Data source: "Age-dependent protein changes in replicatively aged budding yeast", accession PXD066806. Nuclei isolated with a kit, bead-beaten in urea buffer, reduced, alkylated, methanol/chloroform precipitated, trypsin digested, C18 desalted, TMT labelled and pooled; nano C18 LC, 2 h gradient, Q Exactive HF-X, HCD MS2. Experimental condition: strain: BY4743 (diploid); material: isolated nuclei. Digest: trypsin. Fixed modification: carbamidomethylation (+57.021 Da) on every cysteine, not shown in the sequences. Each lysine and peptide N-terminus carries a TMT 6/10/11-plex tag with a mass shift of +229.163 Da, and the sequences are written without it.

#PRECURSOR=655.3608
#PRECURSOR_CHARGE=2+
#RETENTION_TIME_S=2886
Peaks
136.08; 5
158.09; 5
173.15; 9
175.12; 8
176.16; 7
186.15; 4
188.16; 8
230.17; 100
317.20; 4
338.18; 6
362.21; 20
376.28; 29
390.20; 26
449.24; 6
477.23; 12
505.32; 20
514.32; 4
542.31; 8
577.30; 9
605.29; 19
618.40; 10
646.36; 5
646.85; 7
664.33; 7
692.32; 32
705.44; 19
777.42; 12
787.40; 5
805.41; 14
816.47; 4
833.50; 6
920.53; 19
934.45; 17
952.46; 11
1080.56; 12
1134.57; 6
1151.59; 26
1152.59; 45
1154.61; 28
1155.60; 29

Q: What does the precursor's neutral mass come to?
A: Applying (m/z − 1.00728) × 2 yields 1308.707 Da.

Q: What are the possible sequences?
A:
1. CSQSIEK - 0.99

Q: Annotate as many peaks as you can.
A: 376.28 is y1+; 505.32 is y2+; 618.40 is y3+; 705.44 is y4+; 833.50 is y5+; 920.53 is y6+; 390.20 is b1+; 477.23 is b2+; 605.29 is b3+; 692.32 is b4+; 805.41 is b5+; 934.45 is b6+; 816.47 is y5-NH3+; 787.40 is b5-H2O+; 362.21 is a1+; 449.24 is a2+; 577.30 is a3+; 664.33 is a4+; 777.42 is a5+; 646.36 is p-H2O++; 646.85 is p-NH3++; 230.17 is tag ion

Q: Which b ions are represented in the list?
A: b1, b2, b3, b4, b5 and b6.